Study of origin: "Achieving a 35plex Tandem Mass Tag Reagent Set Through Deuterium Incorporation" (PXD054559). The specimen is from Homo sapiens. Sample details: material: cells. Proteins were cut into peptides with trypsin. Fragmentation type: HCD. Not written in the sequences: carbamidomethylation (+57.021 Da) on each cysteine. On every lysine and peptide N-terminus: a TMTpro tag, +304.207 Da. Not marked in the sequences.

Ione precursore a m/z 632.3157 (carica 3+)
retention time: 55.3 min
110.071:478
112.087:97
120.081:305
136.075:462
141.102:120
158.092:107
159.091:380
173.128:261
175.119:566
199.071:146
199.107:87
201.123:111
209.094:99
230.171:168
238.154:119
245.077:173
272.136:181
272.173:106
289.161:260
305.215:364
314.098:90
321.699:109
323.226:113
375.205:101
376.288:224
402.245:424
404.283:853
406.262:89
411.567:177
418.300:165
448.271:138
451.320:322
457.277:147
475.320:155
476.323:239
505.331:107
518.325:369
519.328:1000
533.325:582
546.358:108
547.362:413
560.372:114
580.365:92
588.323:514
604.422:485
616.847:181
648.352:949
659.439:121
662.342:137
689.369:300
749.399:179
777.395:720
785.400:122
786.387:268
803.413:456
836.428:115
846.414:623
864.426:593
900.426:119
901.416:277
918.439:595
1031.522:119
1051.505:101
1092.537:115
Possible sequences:
  VEDESLDNTWLNR (90%)
Mods: only the fixed ones; Calculated mass: 1893.9393 Da; Precursor error: -7.4 ppm; Bond coverage: 12 of 12; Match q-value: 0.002; Source protein: Cohesin subunit SA-1 (STAG1, Q8WVM7); Position in protein: 1089-1101; Residues the ladder does not order: none
Peaks accounted for: 112.087 [imm. R-17]; 158.092 [y1-17]; 159.091 [imm. W]; 173.128 [SL-28 internal]; 175.119 [y1]; 201.123 [SL internal]; 245.077 [ED internal]; 272.136 [y2-17]; 289.161 [y2]; 305.215 [tag ion]; 376.288 [a1]; 402.245 [y3]; 404.283 [b1]; 505.331 [a2]; 533.325 [b2]; 588.323 [y4]; 648.352 [b3]; 689.369 [y5]; 749.399 [a4]; 777.395 [b4]; 785.400 [y6-18]; 786.387 [y6-17]; 803.413 [y6]; 836.428 [a5]; 846.414 [b5-18]; 864.426 [b5]; 900.426 [y7-18]; 901.416 [y7-17]; 918.439 [y7]; 1031.522 [y8]; 1092.537 [b7]